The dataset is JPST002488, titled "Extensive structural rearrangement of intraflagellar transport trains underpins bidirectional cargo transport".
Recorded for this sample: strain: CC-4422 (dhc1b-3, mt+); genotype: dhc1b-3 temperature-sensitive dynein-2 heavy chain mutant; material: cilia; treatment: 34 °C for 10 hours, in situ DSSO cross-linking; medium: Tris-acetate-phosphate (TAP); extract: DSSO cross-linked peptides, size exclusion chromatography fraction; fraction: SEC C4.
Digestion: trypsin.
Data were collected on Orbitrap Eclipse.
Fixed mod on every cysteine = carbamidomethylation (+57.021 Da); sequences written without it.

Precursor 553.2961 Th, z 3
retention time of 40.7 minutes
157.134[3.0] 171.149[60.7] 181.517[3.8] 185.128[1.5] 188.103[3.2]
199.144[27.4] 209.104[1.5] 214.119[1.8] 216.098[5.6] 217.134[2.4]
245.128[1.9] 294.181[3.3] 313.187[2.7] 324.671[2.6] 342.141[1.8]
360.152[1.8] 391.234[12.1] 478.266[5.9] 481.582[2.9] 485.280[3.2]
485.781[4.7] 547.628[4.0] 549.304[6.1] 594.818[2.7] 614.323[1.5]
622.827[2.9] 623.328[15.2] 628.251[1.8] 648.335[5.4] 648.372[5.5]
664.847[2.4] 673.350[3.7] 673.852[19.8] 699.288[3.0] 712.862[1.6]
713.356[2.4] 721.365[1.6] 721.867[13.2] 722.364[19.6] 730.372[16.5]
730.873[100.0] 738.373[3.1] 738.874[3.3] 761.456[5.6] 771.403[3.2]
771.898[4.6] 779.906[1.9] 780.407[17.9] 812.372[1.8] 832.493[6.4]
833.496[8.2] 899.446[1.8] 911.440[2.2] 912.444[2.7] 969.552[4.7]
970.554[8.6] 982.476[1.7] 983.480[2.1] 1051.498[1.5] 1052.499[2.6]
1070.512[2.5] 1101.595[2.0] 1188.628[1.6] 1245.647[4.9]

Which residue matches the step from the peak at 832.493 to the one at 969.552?
The gap equals 137.059 and corresponds to histidine (H), which has a residue mass of 137.059.

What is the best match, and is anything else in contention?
{"VVNTGSMHALVASPFK": "very high, 99%"}

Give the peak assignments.
internal AL-CO (157.134); a2 (171.149); internal AL (185.128); internal NT-CO (188.103); b2 (199.144); internal HA (209.104); internal VN (214.119); internal NT (216.098); internal PF-CO (217.134); internal PF (245.128); y2 (294.181); b3 (313.187); internal NTGS (360.152); y3 (391.234); y4 (478.266); y9++ (485.280); y5 (549.304); y12++ (622.827); y6 (648.372); y13++ (673.350); b14-H2O++ (673.852); y14-H2O++ (721.365); y14++ (730.372); y7 (761.456); y15++ (779.906); y8 (832.493); y9 (969.552)

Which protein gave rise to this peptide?
3-oxoacyl-[acyl-carrier-protein] reductase (CHLRE_12g495850v5, A8JDL8), residues 143 to 158.

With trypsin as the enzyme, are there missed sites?
Zero missed sites.

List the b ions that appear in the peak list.
b2 and b3.

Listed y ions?
y2, y3, y4, y5, y6, y7, y8, y9, y12, y13, y14 and y15.